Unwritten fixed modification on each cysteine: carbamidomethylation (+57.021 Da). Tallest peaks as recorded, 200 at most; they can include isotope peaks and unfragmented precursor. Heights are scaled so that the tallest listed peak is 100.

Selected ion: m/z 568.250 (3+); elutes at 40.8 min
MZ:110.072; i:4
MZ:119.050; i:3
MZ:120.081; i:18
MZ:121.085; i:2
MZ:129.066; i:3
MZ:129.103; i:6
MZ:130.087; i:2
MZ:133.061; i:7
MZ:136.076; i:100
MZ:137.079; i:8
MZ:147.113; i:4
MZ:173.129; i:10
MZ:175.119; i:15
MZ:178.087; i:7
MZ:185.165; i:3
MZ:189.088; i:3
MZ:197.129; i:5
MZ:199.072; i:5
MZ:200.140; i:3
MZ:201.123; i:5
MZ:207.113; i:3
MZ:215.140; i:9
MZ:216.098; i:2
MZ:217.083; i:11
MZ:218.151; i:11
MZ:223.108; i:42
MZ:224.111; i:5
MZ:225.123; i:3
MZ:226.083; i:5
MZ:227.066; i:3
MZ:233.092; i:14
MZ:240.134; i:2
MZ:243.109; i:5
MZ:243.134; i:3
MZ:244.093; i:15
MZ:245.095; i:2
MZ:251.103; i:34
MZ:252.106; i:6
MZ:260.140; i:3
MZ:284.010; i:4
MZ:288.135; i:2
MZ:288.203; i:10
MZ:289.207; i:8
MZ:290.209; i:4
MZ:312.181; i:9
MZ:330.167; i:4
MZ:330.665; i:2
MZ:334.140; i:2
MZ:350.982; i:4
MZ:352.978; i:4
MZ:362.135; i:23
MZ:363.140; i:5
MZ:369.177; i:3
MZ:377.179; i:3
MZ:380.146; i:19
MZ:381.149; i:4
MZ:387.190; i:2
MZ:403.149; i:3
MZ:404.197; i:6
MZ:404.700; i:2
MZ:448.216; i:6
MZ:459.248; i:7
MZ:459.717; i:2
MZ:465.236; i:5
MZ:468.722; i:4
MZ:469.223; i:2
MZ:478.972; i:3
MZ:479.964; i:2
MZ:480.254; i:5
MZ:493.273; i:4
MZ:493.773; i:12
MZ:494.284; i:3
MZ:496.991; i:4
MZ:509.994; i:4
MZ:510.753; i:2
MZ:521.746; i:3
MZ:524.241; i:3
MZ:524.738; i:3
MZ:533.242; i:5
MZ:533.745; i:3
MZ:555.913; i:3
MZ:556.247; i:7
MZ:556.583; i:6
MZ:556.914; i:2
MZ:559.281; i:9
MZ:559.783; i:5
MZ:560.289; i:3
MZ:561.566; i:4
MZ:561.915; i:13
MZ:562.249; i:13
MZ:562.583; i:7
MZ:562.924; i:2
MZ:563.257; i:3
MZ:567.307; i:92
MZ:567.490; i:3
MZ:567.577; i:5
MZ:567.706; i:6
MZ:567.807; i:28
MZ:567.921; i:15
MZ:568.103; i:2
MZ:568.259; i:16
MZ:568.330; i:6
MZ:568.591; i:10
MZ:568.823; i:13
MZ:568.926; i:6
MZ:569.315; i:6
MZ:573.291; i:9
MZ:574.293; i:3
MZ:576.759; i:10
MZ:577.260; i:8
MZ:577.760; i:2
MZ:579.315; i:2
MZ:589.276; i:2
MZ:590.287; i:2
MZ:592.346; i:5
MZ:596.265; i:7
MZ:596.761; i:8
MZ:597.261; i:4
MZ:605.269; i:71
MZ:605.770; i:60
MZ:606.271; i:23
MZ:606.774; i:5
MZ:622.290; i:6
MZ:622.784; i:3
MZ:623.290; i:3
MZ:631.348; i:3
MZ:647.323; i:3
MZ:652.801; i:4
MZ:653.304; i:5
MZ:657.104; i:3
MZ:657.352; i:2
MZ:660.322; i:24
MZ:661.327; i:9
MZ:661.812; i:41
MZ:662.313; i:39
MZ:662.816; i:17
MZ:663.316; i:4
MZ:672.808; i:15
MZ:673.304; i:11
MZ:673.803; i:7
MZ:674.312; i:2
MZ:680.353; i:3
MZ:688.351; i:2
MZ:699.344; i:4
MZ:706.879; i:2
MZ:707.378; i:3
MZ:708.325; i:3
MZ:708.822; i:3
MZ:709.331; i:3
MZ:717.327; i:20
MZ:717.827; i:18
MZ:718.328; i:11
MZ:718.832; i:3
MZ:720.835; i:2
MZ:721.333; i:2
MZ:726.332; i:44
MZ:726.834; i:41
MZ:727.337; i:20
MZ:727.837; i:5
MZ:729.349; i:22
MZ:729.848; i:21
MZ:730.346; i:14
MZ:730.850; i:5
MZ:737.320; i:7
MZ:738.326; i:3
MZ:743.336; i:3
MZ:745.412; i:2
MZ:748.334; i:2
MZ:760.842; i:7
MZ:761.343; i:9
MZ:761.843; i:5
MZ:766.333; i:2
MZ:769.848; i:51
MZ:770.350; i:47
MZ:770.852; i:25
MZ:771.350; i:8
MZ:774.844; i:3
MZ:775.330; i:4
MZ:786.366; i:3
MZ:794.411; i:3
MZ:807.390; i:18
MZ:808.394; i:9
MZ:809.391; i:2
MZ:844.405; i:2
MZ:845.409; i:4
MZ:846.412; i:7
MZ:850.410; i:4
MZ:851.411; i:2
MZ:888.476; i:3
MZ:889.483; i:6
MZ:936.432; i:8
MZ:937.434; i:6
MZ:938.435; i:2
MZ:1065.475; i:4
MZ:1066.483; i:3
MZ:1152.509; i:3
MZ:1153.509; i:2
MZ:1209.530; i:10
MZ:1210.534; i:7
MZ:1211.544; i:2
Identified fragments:
y_1: 175.119
y_2: 312.181
y_3: 459.248
y_4: 573.291
y_5: 660.322
y_5 2+: 330.665
y_6: 807.390
y_6 2+: 404.197
y_7: 936.432
y_7 2+: 468.722
y_8: 1065.475
y_8 2+: 533.242
y_9: 1152.509
y_9 2+: 576.759
y_10: 1209.530
y_10 2+: 605.269
y_11 2+: 661.812
y_12 2+: 726.332
y_13 2+: 769.848
b_2: 251.103
b_3: 380.146
b_7: 766.333
y_7-H2O 2+: 459.717
y_8-H2O 2+: 524.241
y_10-H2O 2+: 596.265
y_10-NH3 2+: 596.761
y_11-H2O 2+: 652.801
y_11-NH3 2+: 653.304
y_12-H2O 2+: 717.327
y_13-H2O 2+: 760.842
b_2-H2O: 233.092
b_3-H2O: 362.135
a_2: 223.108
precursor-H2O 3+: 561.915
precursor 3+: 567.921
int SE-CO: 189.088
int SE-H2O: 199.072
int EI-CO: 215.140
int SE: 217.083
int EI-H2O: 225.123
int EI: 243.134
int SEI: 330.167
int SEIG: 387.190
int GSEE: 403.149
immonium H: 110.072
immonium F: 120.081
immonium Y: 136.076
immonium F M+1: 121.085
immonium Y M+1: 137.079
a_2 M+1: 224.111
b_2 M+1: 252.106
b_3-H2O M+1: 363.140
b_3 M+1: 381.149
y_6 2+ M+1: 404.700
y_7 2+ M+1: 469.223
y_8-H2O 2+ M+1: 524.738
y_8 2+ M+1: 533.745
precursor-H2O 3+ M+1: 562.249
precursor-H2O 3+ M+2: 562.583
precursor 3+ M+1: 568.259
precursor 3+ M+2: 568.591
precursor 3+ M+3: 568.926
y_4 M+1: 574.293
y_9 2+ M+1: 577.260
y_9 2+ M+2: 577.760
y_10-NH3 2+ M+1: 597.261
y_10 2+ M+1: 605.770
y_10 2+ M+2: 606.271
y_10 2+ M+3: 606.774
y_5 M+1: 661.327
y_11 2+ M+1: 662.313
y_11 2+ M+2: 662.816
y_11 2+ M+3: 663.316
y_12-H2O 2+ M+1: 717.827
y_12-H2O 2+ M+2: 718.328
y_12-H2O 2+ M+3: 718.832
y_12 2+ M+1: 726.834
y_12 2+ M+2: 727.337
y_12 2+ M+3: 727.837
y_13-H2O 2+ M+1: 761.343
y_13-H2O 2+ M+2: 761.843
y_13 2+ M+1: 770.350
y_13 2+ M+2: 770.852
y_13 2+ M+3: 771.350
y_6 M+1: 808.394
y_6 M+2: 809.391
y_7 M+1: 937.434
y_7 M+2: 938.435
y_8 M+1: 1066.483
y_9 M+1: 1153.509
y_10 M+1: 1210.534
y_10 M+2: 1211.544
Call: YSEIGSEEFSNFHR via the M+1 peak (strong, 90%)
Modifications: none
Intensity explained: 66%
Protein: UDP-glucose:glycoprotein glucosyltransferase 1 (UGGT1, Q9NYU2)
Protein positions: 199-212
Organism: Homo sapiens
Neutral mass: 1701.728 Da (M+1 peak)
Stretches of unproven order: none

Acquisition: The sample was prepared from Homo sapiens. Fragmented using HCD.